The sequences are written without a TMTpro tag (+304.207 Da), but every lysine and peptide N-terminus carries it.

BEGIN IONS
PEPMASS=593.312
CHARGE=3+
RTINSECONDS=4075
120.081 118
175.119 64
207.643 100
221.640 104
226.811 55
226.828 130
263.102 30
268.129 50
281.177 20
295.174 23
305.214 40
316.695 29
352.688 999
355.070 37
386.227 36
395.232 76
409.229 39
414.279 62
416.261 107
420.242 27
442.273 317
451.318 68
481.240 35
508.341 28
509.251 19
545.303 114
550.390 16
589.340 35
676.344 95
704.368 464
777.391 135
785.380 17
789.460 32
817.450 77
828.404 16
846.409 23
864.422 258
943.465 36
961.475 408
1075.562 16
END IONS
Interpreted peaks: 175.119 [y1+ +R]; 416.261 [y4+ +AAV]; 545.303 [y5+ +E]; 676.344 [y6+ +M]; 777.391 [y7+ +T]; 864.422 [y8+ +S]; 961.475 [y9+ +P]; 481.240 [y9++]; 442.273 [b1+ +H]; 221.640 [b1++]; 589.340 [b2+ +F]; 295.174 [b2++]; 704.368 [b3+ +D]; 352.688 [b3++]; 817.450 [b4+ +I]; 409.229 [b4++]; 846.409 [y8-H2O+]; 943.465 [y9-H2O+]; 414.279 [a1+]; 789.460 [a4+]; 263.102 [FD internal]; 120.081 [immonium F]; 305.214 [tag ion]
Possible peptides:
1) HFDIPSTMEAAVR, probability 99%
Mods: only the fixed ones | Monoisotopic mass: 1776.9153 Da | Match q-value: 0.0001 | Species: Bdellovibrio bacteriovorus | Neutral mass: 1776.914 Da | Order taken from the database: A10-V12

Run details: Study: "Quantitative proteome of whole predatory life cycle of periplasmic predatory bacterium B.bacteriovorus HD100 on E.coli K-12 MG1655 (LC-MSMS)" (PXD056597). Organism(s): Bdellovibrio bacteriovorus HD100. The sample was digested using trypsin. Spectra were acquired on Orbitrap Fusion Lumos.